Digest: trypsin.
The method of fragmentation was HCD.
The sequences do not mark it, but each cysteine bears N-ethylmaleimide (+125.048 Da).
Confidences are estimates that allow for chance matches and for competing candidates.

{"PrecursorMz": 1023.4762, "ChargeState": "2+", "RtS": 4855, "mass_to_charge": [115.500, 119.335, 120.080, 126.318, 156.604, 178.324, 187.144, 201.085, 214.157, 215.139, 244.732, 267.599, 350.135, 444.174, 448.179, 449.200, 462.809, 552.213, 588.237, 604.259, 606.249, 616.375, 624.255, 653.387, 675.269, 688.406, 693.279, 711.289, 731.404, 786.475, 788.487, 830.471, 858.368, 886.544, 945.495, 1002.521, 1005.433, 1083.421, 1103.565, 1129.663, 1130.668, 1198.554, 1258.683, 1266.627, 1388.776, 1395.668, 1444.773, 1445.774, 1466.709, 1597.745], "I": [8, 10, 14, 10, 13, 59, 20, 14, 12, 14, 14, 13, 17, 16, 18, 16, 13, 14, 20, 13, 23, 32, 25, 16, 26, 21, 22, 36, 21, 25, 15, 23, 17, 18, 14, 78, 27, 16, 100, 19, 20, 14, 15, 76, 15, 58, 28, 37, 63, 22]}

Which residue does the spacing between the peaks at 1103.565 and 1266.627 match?
The difference is 163.062, which corresponds to tyrosine (Y), residue mass 163.063.

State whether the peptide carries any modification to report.
No modifications to list.

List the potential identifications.
* VSFDMAEYTGDVDGLGTLR (confidence 0.99)

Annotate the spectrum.
120.08: Imm-F, 187.14: TL-CO internal, 201.09: AE internal, 215.14: TL internal, 350.14: SFD internal, 449.20: b4, 616.38: y6, 731.40: y7, 830.47: y8, 945.50: y9, 1002.52: y10, 1103.57: y11, 1266.63: y12, 1395.67: y13, 1466.71: y14, 1597.75: y15